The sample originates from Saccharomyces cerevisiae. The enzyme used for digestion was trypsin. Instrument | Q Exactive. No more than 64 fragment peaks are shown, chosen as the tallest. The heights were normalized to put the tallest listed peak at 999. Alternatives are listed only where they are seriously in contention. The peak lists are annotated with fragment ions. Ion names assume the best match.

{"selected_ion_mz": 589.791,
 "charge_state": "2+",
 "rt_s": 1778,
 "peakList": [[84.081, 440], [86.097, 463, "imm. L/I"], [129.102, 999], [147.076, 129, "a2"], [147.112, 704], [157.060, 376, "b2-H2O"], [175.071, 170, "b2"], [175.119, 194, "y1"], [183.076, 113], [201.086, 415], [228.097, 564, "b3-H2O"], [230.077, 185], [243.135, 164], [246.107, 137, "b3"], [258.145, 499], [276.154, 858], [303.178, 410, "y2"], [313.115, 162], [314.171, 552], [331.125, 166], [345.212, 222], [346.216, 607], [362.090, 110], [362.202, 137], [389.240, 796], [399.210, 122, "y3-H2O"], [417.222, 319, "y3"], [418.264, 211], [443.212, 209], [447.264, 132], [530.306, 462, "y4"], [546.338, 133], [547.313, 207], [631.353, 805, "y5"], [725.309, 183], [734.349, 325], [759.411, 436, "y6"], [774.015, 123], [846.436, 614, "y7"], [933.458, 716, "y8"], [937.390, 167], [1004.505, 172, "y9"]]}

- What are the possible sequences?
  - SSASSQTLNQR (confidence 99%)

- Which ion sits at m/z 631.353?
  Peak at m/z 631.353, assigned y5: the last 5 residues (TLNQR), charge 1+.